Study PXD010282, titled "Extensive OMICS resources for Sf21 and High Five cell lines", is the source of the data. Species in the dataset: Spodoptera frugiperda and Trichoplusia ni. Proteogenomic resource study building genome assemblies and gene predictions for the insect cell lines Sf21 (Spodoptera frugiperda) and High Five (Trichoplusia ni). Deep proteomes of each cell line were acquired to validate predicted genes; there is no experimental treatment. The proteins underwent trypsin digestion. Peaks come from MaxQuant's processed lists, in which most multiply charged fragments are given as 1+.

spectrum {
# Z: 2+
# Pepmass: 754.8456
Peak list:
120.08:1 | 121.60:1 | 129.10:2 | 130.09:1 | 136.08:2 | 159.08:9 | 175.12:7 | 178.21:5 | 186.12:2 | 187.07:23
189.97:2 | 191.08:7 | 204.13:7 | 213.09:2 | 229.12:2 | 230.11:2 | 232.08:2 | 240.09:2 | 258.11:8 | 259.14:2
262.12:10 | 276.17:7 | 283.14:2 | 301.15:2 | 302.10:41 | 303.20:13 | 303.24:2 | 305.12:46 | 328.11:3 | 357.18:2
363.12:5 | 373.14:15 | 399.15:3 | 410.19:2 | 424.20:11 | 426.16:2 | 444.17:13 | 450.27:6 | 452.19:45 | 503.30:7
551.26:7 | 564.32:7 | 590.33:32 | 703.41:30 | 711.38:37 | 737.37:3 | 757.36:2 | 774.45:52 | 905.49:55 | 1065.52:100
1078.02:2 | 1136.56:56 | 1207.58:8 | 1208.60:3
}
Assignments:
y1+ +R	175.12
y2+ +T	276.17
y4+ +NI	503.30
y5+ +S	590.33
y6+ +L	703.41
y7+ +A	774.45
y8+ +M	905.49
y9+ +C[+57.0215]	1065.52
y10+ +A	1136.56
y11+ +A	1207.58
b2+ +DA	187.07
b3+ +D	302.10
b4+ +A	373.14
b5+ +A	444.17
y2-NH3+	259.14
b5-H2O+	426.16
a2+	159.08
internal AC[+57.0215]	232.08
internal ADA	258.11
internal AC[+57.0215]M	363.12
Suggested sequence: DADAAC[+57.0215]MALSNITR
Reliability: confident, 99%
Modified residues: carbamidomethylation on C6
Calculated mass: 1507.6759 Da
Mass error: +0.5 ppm
Backbone bonds with an ion: 11 of 13
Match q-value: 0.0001